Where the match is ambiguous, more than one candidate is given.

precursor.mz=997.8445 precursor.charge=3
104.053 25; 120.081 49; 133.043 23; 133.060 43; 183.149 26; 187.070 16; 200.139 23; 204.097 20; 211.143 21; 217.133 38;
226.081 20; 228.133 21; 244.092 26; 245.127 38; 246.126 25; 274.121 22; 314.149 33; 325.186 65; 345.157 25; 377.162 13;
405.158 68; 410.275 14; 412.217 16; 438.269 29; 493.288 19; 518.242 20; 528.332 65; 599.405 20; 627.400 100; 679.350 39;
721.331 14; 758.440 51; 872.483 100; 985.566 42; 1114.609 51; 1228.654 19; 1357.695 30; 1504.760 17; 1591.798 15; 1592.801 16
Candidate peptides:
* (tmt)-GLQVMNLENEFSPLNILEPFC(cam)LAN (confidence 99%)
Modifications: a TMT 6/10/11-plex tag on the N-terminus and carbamidomethylation on C21
Theoretical neutral mass: 2990.5085 Da
Share of listed intensity explained: 91%
Bonds covered: 13 of 23
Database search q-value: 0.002
Species: Homo sapiens
Termini: one end was not made by the enzyme
Assigned peaks:
104.053 25 [immonium M]; 120.081 49 [immonium F]; 133.043 23 [immonium C(cam)]; 133.060 43 [y1]; 183.149 26 [internal-PL-CO]; 187.070 16 [y2-NH3]; 200.139 23 [internal-QV-CO]; 204.097 20 [y2]; 211.143 21 [internal-PL]; 217.133 38 [internal-PF-CO];
226.081 20 [internal-EN-H2O]; 228.133 21 [internal-QV]; 244.092 26 [internal-EN]; 245.127 38 [internal-PF]; 246.126 25 [internal-C(cam)L-CO]; 274.121 22 [internal-C(cam)L]; 314.149 33 [?]; 325.186 65 [internal-PLN]; 345.157 25 [internal-VMN]; 377.162 13 [?];
405.158 68 [internal-PFC(cam)]; 410.275 14 [?]; 412.217 16 [internal-SPLN]; 438.269 29 [internal-PLNI]; 493.288 19 [?]; 518.242 20 [internal-PFC(cam)L]; 528.332 65 [b3]; 599.405 20 [a4]; 627.400 100 [b4]; 679.350 39 [?];
721.331 14 [y6]; 758.440 51 [b5]; 872.483 100 [b6]; 985.566 42 [b7]; 1114.609 51 [b8]; 1228.654 19 [b9]; 1357.695 30 [b10]; 1504.760 17 [b11]; 1591.798 15 [b12]; 1592.801 16 [b12 M+1]

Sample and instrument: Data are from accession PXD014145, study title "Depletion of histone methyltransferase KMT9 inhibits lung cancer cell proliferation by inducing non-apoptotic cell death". The sample was sourced from Homo sapiens. Proteins were proteolysed with trypsin. Mass spectrometer Q Exactive, fragmentation HCD.